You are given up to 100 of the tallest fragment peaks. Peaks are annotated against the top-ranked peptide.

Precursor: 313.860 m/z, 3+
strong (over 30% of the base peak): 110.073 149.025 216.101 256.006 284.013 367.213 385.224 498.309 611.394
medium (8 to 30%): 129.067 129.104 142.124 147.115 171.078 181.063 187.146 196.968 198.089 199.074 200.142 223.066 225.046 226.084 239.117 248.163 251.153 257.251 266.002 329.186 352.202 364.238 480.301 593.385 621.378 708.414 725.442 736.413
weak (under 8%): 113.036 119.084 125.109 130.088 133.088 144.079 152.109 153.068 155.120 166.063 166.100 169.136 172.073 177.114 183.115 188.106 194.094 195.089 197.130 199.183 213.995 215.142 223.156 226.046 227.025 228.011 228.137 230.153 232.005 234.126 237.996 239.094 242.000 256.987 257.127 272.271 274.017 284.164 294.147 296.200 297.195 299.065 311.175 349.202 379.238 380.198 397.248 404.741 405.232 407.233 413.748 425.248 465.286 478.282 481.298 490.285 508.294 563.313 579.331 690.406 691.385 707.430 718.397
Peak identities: immonium H = 110.073 | y1-H2O = 129.104 | y1-NH3 = 130.088 | y1 = 147.115 | a2 = 187.146 | b2-H2O = 197.130 | b2 = 215.142 | y2-H2O = 230.153 | y2 = 248.163 | y5-H2O 2+ = 297.195 | b3-H2O = 311.175 | b3 = 329.186 | IHT internal = 352.202 | LIH internal = 364.238 | y3-H2O = 367.213 | y3 = 385.224 | y7-H2O 2+ = 404.741 | y7-NH3 2+ = 405.232 | y7 2+ = 413.748 | b4-NH3 = 425.248 | LIHT internal = 465.286 | NLIH internal = 478.282 | y4-H2O = 480.301 | y4 = 498.309 | y5-H2O = 593.385 | y5 = 611.394 | y6-H2O = 707.430 | y6-NH3 = 708.414 | y6 = 725.442
Hits:
#1 LTNLIHTK | 99%
PTMs: none | Elemental formula: C42H74N12O12 | Matched intensity: 38% | Source protein: Adenosylhomocysteinase (AHCY, P23526) | Precursor neutral mass: 938.558 Da | Order not fixed by the main ion series: none

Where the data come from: The biological material was derived from Homo sapiens. The method of fragmentation was HCD.